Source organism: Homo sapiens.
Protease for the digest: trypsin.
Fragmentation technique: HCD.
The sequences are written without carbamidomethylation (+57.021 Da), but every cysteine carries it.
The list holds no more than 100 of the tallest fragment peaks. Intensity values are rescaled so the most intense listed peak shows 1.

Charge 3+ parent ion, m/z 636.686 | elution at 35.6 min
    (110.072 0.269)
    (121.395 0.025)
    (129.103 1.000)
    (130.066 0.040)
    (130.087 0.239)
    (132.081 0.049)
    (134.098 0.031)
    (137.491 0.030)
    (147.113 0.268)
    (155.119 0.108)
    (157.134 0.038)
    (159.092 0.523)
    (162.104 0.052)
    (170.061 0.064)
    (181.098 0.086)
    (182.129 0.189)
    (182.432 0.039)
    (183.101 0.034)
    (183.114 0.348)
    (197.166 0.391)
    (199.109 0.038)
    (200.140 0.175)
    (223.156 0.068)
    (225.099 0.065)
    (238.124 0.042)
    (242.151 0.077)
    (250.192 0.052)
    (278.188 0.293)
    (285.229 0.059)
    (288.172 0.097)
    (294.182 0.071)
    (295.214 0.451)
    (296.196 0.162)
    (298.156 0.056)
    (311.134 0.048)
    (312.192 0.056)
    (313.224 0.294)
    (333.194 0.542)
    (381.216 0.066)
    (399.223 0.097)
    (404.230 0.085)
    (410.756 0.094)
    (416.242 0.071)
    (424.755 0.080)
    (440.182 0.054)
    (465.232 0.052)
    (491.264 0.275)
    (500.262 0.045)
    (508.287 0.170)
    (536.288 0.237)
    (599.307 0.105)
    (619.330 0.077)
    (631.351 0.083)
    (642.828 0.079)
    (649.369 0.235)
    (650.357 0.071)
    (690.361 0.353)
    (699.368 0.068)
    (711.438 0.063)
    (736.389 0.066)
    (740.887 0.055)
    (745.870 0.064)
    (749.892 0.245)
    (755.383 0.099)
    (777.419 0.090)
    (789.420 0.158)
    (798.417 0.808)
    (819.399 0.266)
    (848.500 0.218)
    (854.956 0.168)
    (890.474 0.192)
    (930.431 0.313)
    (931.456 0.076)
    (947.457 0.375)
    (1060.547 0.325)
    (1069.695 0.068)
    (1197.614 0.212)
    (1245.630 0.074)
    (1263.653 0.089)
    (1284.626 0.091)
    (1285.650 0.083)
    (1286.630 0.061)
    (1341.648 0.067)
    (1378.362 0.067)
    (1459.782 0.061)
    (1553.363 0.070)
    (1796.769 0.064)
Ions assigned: y1 +K at 147.113, y2 +W at 333.194, y3 +A at 404.230, y4 +S at 491.264, y5 +Q at 619.330, y6 +A at 690.361, y7 +E at 819.399, y8 +Q at 947.457, y9 +I at 1060.547, y10 +H at 1197.614, y10²⁺ at 599.307, y11 +S at 1284.626, y11²⁺ at 642.828, y12²⁺ +L at 699.368, y13²⁺ +T at 749.892, y14²⁺ +P at 798.417, y15²⁺ +L at 854.956, y16²⁺ +A at 890.474, b2 +KA at 200.140, b3 +L at 313.224, b7 at 711.438, b8 +H at 848.500, b8²⁺ at 424.755, y1-H2O at 129.103, y1-NH3 at 130.087, y8-NH3 at 930.431, y8-H2O²⁺ at 465.232, y13-H2O²⁺ at 740.887, y14-H2O²⁺ at 789.420, b2-H2O at 182.129, b2-NH3 at 183.114, b3-H2O at 295.214, b3-NH3 at 296.196, b8-NH3²⁺ at 416.242, a3 at 285.229, PT-H2O internal at 181.098, PT internal at 199.109, SH internal at 225.099, IQ internal at 242.151, LPT-H2O internal at 294.182, LPT internal at 312.192, PTLS internal at 399.223, PTLSH internal at 536.288, PTLSHI internal at 649.369, Imm-H at 110.072, Imm-W at 159.092
Match: KALPTLSHIQEAQSAWK [very high]
Modified residues: none
Monoisotopic mass: 1907.0265 Da
Matched intensity: 76%
Protein match: Probable splicing factor YJU2B (YJU2B, P13994)
Position in protein: 161-177
Protein's organism: Homo sapiens
Stretches of unproven order: none